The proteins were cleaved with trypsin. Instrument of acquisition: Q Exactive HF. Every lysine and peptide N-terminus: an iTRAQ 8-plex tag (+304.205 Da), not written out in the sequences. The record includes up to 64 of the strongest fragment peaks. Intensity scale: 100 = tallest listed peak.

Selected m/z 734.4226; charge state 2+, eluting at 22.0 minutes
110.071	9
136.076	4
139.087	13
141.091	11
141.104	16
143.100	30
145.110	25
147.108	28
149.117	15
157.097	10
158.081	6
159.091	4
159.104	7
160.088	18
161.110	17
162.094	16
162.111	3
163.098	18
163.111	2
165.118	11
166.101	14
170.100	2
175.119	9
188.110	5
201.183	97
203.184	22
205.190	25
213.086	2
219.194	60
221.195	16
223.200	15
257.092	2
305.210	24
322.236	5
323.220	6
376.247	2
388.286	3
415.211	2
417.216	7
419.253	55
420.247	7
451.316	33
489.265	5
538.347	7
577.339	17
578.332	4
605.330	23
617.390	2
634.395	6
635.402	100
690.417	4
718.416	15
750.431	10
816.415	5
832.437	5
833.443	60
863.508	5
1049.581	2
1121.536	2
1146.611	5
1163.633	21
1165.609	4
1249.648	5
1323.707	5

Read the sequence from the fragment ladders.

Precursor at m/z 734.4226 and 2+, hence neutral mass 1466.831 Da.

We read the y series from the C-terminus, starting from water plus a proton (19.018):
y1 451.316: +432.298 = K(+304.21)
y2 538.347: +87.031 = S
y3 635.402: +97.055 = P
y4 750.431: +115.029 = D
y5 863.508: +113.077 = L/I
y6 1049.581: +186.073 = W
Final y -> MH+: 418.26 = N with the terminal +304.21

b ladder, starting at 1.007 for a proton, read from the N-terminus:
b1 419.253: +418.246 = N with the terminal +304.21
b2 605.330: +186.077 = W
b3 718.416: +113.086 = L/I
b4 833.443: +115.027 = D
Gap from the last b ion to MH+ - H2O: 616.38 = an unresolved gap

The spectrum is assigned to NWLDPSK, calculated mass 1466.834 Da. The ladders do not distinguish L from I.

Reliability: very strong
Fragment assignments:
159.091	immonium W
305.210	intact tag
419.253	b1
451.316	y1
538.347	y2
577.339	a2
605.330	b2
617.390	y3-18
635.402	y3
690.417	a3
718.416	b3
750.431	y4
816.415	b4-17
833.443	b4
863.508	y5
1049.581	y6